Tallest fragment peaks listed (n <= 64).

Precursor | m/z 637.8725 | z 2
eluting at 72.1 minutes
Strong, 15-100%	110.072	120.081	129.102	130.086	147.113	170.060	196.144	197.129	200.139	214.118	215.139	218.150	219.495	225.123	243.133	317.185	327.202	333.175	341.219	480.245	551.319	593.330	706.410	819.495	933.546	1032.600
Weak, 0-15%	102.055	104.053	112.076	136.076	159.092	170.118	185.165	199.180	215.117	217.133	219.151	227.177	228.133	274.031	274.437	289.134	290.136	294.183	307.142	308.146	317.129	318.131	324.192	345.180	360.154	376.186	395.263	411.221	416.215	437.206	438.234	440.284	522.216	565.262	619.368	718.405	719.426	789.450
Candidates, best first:
  ELVNLLIFDAK [confident]
PTMs: none | Elemental formula: C60H99N13O17 | Error: +1.8 ppm | Bond coverage: 9 of 10 | Protein: Ca[2+] channel Muscle-specific alpha2/delta subunit, isoform A (Ca-Ma2d, Q8IP22) | Taxon: Drosophila melanogaster | Measured neutral mass: 1273.730 Da | Stretches of unproven order: E1-L2
Fragment ions:
- 215.139: a2
- 243.133: b2
- 706.410: y6
- 218.150: y2
- 480.245: y4
- 593.330: y5
- 120.081: Imm-F
- 933.546: y8
- 147.113: y1
- 129.102: y1-H2O
- 214.118: int. VN
- 341.219: int. NLL
- 130.086: y1-NH3
- 819.495: y7
- 551.319: b5-H2O
- 333.175: y3
- 327.202: int. LVN
- 1032.600: y9
- 225.123: b2-H2O
- 200.139: y2-H2O
- 438.234: b4-H2O
- 102.055: a1
- 228.133: int. NL
- 324.192: b3-H2O
- 227.177: int. LL
- 376.186: int. IFD
- 199.180: int. LL-CO
- 440.284: int. LVNL
- 219.151: y2 13C

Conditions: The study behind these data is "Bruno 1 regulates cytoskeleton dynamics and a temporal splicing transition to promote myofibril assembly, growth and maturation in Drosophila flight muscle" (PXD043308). Sample from Drosophila melanogaster. Experimental condition: material: flight muscle. Proteins were subjected to digestion with trypsin. Acquired on Q Exactive HF with HCD.